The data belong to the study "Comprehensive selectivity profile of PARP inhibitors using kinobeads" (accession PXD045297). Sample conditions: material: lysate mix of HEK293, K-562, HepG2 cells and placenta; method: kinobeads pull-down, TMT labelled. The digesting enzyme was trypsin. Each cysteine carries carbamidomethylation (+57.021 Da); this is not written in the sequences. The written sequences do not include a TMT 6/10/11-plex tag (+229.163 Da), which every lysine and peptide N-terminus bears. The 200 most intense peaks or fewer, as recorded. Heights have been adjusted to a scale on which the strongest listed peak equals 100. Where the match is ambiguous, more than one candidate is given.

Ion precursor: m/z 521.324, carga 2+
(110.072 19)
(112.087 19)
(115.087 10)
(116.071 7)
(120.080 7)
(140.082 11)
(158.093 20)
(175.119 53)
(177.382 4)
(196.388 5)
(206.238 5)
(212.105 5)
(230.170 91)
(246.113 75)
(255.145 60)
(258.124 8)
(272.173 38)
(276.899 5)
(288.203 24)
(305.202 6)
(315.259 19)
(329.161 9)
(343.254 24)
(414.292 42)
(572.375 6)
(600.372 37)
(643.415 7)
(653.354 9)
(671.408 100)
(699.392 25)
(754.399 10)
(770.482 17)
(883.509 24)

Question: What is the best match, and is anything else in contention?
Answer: LAWAVPR
Assignment confidence: almost certain, 99%
Other possibilities: none

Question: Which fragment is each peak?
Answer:
| m/z | ion |
|---|---|
| 112.087 | imm. R-NH3 |
| 158.093 | y1-NH3 |
| 175.119 | y1 |
| 230.170 | cleaved tag |
| 255.145 | y2-NH3 |
| 258.124 | int(AW) |
| 272.173 | y2 |
| 315.259 | a1 |
| 329.161 | int(AWA) |
| 343.254 | b1 |
| 414.292 | b2 |
| 572.375 | a3 |
| 600.372 | b3 |
| 643.415 | a4 |
| 671.408 | b4 |
| 699.392 | y6 |
| 770.482 | b5 |

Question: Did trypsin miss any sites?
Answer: It has none.

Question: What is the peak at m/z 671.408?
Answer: The identity of the m/z 671.408 peak is b4: the first 4 residues (LAWA), charge 1+.

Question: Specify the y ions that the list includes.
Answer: y1, y2 and y6.